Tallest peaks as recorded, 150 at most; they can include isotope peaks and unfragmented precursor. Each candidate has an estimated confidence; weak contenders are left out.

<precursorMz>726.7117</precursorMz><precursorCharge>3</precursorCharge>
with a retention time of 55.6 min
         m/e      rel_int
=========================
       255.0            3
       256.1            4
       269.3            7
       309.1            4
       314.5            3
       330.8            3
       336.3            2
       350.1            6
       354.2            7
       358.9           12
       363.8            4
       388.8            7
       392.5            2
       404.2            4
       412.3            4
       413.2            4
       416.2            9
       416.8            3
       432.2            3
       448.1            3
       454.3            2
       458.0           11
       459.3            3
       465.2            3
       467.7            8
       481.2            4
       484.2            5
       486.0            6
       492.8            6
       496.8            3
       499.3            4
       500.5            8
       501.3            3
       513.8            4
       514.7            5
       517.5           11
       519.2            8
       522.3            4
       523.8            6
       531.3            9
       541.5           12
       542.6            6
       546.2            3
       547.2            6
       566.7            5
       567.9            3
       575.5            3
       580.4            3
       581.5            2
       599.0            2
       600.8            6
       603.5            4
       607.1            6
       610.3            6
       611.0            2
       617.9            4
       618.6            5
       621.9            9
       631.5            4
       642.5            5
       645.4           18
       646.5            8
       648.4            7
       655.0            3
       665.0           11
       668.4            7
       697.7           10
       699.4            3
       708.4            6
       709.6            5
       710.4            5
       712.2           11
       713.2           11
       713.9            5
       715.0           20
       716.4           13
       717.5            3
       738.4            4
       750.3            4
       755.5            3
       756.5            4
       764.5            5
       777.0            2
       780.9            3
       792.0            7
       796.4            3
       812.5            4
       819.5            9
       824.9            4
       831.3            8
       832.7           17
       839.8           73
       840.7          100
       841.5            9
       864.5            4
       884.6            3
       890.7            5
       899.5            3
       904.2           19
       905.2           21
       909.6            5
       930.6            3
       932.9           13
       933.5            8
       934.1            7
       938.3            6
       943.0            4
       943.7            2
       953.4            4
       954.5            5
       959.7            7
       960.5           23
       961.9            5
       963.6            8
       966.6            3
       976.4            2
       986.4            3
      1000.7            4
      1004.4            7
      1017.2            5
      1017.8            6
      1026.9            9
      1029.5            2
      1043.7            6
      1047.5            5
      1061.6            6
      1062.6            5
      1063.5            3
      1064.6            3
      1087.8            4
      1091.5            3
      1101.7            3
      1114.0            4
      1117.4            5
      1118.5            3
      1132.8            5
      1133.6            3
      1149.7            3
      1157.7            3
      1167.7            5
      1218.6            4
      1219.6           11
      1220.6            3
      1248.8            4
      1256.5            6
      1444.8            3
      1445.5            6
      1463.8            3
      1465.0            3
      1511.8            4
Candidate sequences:
- [Carbamidomethyl]-GGTVKPASGFSATEDAQTLRK, probability 70%
Neutral mass: 2177.113 Da
Identified fragments:
358.9	y6²⁺
416.2	y3 or y7²⁺
499.3	y4-H2O
517.5	y4
531.3	y9²⁺
645.4	y5
646.5	y5+i
668.4	b7
712.2	y13²⁺
716.4	y6
717.5	y6+i
755.5	b8
812.5	b9
831.3	b17²⁺ or y7
839.8	y16²⁺
904.2	y17²⁺
960.5	y8
1061.6	y9
1062.6	y9+i
1218.6	b13
1219.6	y11
1220.6	y11+i

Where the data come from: The sample was taken from Canis lupus familiaris. Experimental condition: strain: MDCK; material: extracellular vesicles from conditioned medium; medium: MEM with 5% exosome-depleted FBS; extract: ultracentrifugation pellet, tryptic digest. The peptides come from proteins digested with trypsin. Spectra were acquired on LTQ Orbitrap Elite. Fragment m/z values are accurate only to about 0.5.